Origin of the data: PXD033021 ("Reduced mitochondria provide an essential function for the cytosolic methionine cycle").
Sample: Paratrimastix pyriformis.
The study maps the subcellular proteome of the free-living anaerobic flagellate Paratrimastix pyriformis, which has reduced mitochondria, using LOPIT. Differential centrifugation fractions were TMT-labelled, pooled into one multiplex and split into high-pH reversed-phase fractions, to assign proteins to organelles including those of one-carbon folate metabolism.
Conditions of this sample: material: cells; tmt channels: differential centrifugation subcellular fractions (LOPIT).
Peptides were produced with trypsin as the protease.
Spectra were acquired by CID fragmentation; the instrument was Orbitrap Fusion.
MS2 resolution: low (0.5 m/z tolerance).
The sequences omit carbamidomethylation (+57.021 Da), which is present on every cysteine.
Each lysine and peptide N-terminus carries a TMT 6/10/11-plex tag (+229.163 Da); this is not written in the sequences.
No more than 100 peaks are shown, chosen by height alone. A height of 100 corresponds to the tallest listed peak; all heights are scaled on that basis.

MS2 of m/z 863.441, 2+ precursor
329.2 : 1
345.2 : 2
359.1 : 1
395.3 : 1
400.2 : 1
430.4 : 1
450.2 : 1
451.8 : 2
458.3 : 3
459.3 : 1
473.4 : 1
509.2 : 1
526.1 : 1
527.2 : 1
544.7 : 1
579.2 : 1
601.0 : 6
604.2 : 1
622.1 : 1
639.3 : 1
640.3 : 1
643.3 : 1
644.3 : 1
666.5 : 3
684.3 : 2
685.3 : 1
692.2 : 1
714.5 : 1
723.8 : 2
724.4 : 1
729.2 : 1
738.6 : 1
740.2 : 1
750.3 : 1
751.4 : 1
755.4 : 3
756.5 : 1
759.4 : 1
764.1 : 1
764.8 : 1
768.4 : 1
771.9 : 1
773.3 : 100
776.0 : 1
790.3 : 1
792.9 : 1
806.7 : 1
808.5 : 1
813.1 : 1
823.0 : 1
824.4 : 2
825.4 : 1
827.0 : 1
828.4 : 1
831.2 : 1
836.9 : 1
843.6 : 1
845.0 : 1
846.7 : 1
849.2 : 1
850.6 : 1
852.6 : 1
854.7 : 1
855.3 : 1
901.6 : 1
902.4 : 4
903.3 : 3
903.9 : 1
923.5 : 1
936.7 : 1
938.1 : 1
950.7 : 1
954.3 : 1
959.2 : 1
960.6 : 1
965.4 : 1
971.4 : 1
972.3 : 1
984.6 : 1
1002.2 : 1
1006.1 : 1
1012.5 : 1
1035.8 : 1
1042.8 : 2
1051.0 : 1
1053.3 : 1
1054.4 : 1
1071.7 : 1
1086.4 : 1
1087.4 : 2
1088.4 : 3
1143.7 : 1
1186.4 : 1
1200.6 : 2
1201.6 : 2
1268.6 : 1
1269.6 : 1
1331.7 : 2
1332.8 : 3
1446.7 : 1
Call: DLPEAFGQLMNVY (90%)
Theoretical neutral mass: 1724.8646 Da
Matched intensity: 12%
Cleavages seen: 4 of 12
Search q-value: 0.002
Protein: Pyruvate, phosphate dikinase (PPDK, A0SNX6)
Protein positions: 291-303
Taxon: Paratrimastix pyriformis
Precursor neutral mass: 1724.867 Da
Residues the ladder does not order: D1-L2, P3-A5, G7-L9, M10-Y13
Annotation:
- 458.3: b2
- 459.3: b2 isotope
- 666.5: b4-H2O
- 755.4: b5
- 756.5: b5 isotope
- 824.4: y7
- 825.4: y7 isotope
- 902.4: b6
- 903.3: b6 isotope
- 1200.6: b9